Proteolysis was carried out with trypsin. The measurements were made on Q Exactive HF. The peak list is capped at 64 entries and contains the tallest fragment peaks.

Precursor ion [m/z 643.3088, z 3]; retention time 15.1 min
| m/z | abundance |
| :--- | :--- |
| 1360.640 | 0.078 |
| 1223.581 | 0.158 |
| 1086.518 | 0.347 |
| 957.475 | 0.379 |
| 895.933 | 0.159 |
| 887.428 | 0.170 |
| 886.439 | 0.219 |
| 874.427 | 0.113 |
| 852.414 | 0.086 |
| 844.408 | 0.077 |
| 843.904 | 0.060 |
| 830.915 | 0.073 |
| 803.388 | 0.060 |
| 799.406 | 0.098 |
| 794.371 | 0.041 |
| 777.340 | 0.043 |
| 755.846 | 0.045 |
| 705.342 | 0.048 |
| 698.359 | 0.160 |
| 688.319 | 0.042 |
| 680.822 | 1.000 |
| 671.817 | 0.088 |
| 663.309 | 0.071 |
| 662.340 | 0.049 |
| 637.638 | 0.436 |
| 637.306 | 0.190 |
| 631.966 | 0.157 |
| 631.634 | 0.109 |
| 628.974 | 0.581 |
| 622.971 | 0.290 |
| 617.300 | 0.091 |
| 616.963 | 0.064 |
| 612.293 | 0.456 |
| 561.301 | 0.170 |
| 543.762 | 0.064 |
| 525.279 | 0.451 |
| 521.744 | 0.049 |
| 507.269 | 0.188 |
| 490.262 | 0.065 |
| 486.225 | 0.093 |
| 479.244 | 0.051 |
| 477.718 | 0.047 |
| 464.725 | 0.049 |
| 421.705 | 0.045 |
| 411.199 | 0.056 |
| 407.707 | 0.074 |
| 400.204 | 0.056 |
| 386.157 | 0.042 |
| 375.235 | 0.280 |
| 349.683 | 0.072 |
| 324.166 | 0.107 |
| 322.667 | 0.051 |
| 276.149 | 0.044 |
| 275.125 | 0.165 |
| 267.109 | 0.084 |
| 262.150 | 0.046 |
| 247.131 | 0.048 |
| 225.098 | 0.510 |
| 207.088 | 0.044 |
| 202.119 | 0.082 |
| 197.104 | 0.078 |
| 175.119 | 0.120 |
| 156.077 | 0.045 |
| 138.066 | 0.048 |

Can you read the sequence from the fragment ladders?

The neutral mass calculated from the precursor m/z 643.3088 and charge 3+ is 1926.905 Da.

The y-ion series, read from the C-terminus, with a start of 19.018 (water plus a proton):
y1 175.119: +156.101 = R
y2 262.150: +87.031 = S
y3 375.235: +113.085 = L/I
y4 490.262: +115.027 = D
y5 561.301: +71.039 = A
y6 698.359: +137.058 = H
y7 799.406: +101.047 = T
y8 886.439: +87.033 = S
y9 957.475: +71.036 = A
y10 1086.518: +129.043 = E
y11 1223.581: +137.063 = H
y12 1360.640: +137.059 = H
From the final y ion to the full peptide (MH+): 567.27 = an unassigned stretch

Starting from a proton (1.007), the b series reads from the N-terminus:
b2 225.098: +224.091 = a gap consistent with H + S
b3 324.166: +99.068 = V
b4 411.199: +87.033 = S
b6 705.342: +294.143 = possibly F + F

Between the cleavages of b 411.199 and y 1360.640, by the precursor mass: 157.08 = R(+0.98)

The steps fix [224.091 Da]VSR[+0.9840]HHEASTHADLSR, where a mass stands for residues that they leave open. Read L as L or I.

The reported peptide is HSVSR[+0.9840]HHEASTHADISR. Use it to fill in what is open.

HS weighs 224.091, for the gap of 224.091.
Calculated mass 1926.904 Da; observed 1926.905 Da.

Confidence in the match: probable
Explained peaks:
mz,ion
680.822,y12²⁺
225.098,b2
612.293,y11²⁺
637.638,prec-NH3³⁺
957.475,y9
1086.518,y10
375.235,y3
886.439,y8
637.306,prec-H2O³⁺
561.301,y5
275.125,int HH
698.359,y6
895.933,y16²⁺
1223.581,y11
175.119,y1
324.166,b3
799.406,y7
486.225,b8²⁺
671.817,y12-H2O²⁺
852.414,y15²⁺
267.109,int HE
1360.640,y12
197.104,a2
844.408,y15-NH3²⁺ iso1
349.683,y6²⁺
490.262,y4
543.762,y10²⁺
843.904,y15-NH3²⁺
400.204,y7²⁺
411.199,b4
479.244,y9²⁺
521.744,b9²⁺
247.131,int HH-CO
705.342,b6
477.718,b8-NH3²⁺
262.150,y2
421.705,b7²⁺
207.088,b2-H2O
777.340,b14²⁺
688.319,b6-NH3
794.371,y14-NH3²⁺